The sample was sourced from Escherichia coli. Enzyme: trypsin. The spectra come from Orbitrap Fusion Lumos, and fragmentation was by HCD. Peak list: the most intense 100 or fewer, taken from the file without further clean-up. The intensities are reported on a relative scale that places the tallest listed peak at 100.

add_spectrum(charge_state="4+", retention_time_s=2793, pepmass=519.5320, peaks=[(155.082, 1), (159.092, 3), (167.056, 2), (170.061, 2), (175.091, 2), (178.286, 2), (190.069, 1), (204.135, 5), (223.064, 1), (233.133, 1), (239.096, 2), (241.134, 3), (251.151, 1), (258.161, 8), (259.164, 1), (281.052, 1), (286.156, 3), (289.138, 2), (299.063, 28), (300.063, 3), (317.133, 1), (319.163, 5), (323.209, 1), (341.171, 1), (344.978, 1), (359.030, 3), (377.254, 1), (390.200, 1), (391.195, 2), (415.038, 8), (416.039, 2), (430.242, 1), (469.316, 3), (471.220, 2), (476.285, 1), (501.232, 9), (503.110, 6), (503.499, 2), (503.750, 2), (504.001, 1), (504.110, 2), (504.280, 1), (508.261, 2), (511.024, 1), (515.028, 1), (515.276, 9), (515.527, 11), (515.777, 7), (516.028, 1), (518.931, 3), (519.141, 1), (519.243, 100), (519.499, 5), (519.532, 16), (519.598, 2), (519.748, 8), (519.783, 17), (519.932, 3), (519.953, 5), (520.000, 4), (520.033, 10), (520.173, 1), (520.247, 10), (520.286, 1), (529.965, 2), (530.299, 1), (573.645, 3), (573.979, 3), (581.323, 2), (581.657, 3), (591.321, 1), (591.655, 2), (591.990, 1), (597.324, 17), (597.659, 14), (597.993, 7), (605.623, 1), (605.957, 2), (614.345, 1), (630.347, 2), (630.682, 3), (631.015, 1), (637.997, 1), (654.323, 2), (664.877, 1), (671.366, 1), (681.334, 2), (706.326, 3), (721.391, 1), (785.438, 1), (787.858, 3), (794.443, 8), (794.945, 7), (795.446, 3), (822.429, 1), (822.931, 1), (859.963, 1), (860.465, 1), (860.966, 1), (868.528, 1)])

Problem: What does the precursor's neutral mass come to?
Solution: Neutral mass = 4 × (m/z − 1.00728) = 2074.099 Da.

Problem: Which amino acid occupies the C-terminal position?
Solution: Lysine (K).

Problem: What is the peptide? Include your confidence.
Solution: WVAMGEEYKLDGVKPPKK
How sure: 0.99

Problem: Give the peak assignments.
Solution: 159.092 -> immonium W, 258.161 -> a(2), 259.164 -> a(2) M+1, 286.156 -> b(2), 323.209 -> internal-KPP, 377.254 -> y(7)^2, 469.316 -> y(4), 515.028 -> precursor-H2O^4, 515.276 -> precursor-NH3^4, 515.527 -> precursor-NH3^4 M+1, 515.777 -> precursor-NH3^4 M+2, 516.028 -> precursor-NH3^4 M+3, 519.532 -> precursor^4, 519.783 -> precursor^4 M+1, 529.965 -> y(14)^3, 530.299 -> y(14)^3 M+1, 573.645 -> y(15)^3, 573.979 -> y(15)^3 M+1, 597.324 -> y(16)^3, 597.659 -> y(16)^3 M+1, 597.993 -> y(16)^3 M+2, 630.347 -> y(17)^3, 630.682 -> y(17)^3 M+1, 631.015 -> y(17)^3 M+2, 785.438 -> y(14)-H2O^2, 794.443 -> y(14)^2, 794.945 -> y(14)^2 M+1, 795.446 -> y(14)^2 M+2, 859.963 -> y(15)^2, 860.465 -> y(15)^2 M+1, 860.966 -> y(15)^2 M+2, 868.528 -> y(8)

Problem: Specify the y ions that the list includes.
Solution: y4, y7, y8, y14, y15, y16 and y17.

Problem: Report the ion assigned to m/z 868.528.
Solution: The peak at m/z 868.528 comes from y(8), that is, the last 8 residues (DGVKPPKK), charge 1+.

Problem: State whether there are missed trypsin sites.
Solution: Missed cleavages: 2; C-terminal to K9 and K17.